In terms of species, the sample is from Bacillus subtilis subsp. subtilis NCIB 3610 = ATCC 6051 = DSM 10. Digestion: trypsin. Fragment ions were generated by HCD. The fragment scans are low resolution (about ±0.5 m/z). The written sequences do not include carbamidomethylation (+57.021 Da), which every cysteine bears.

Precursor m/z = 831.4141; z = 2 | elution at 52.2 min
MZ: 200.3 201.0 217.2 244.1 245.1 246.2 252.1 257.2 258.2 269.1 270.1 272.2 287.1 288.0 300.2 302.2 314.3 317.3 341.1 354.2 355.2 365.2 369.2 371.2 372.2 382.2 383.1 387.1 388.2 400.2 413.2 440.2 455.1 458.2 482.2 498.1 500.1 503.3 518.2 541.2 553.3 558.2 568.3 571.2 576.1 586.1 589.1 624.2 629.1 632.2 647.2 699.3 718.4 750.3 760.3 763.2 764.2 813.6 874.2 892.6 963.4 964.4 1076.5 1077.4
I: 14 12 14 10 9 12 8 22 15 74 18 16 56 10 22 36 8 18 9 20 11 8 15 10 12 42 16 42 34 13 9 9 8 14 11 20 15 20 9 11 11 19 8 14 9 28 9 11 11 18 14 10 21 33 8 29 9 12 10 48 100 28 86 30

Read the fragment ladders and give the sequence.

The precursor ion (m/z 831.4141, charge 2+) has a neutral mass of 1660.814 Da.

y-ion ladder, read starting at the C-terminus, from H2O plus a proton (19.018):
y2 246.2: +227.2 = a gap consistent with A + R, or K/Q + V, or L/I + N
y3 317.3: +71.1 = A
y4 388.2: +70.9 = A
y5 503.3: +115.1 = D
y6 632.2: +128.9 = E
y7 763.2: +131.0 = M
y8 892.6: +129.4 = E
y9 963.4: +70.8 = A
y10 1076.5: +113.1 = L/I
Remainder from the last y ion to MH+: 585.3 = an unread stretch

b series from the N-terminal end, starting value H+ (1.007):
b? 287.1: +286.1 = an unread stretch
b? 400.2: +113.1 = L/I
b? 586.1: +185.9 = W
b? 699.3: +113.2 = L/I

That gives [286.1]LWLAEMEDAA[227.2]; these steps do not settle the rest. Each L may be isoleucine.

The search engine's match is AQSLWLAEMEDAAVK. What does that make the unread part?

AQS weighs 286.128, for the gap of 286.1.
VK weighs 227.163, for the gap of 227.2.
Calculated mass 1660.813 Da; observed 1660.814 Da.

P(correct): 99%
Annotated peaks: 246.2 y2+ | 269.1 b3-H2O+ | 287.1 b3+ | 300.2 y3-NH3+ | 317.3 y3+ | 371.2 y4-NH3+ | 372.2 a4+ | 382.2 b4-H2O+ or y7++ | 388.2 y4+ | 400.2 b4+ | 482.2 y9++ | 503.3 y5+ | 558.2 a5+ | 568.3 b5-H2O+ | 586.1 b5+ | 632.2 y6+ | 699.3 b6+ | 763.2 y7+ | 764.2 y7+ M+1 | 892.6 y8+ | 963.4 y9+ | 964.4 y9+ M+1 | 1076.5 y10+ | 1077.4 y10+ M+1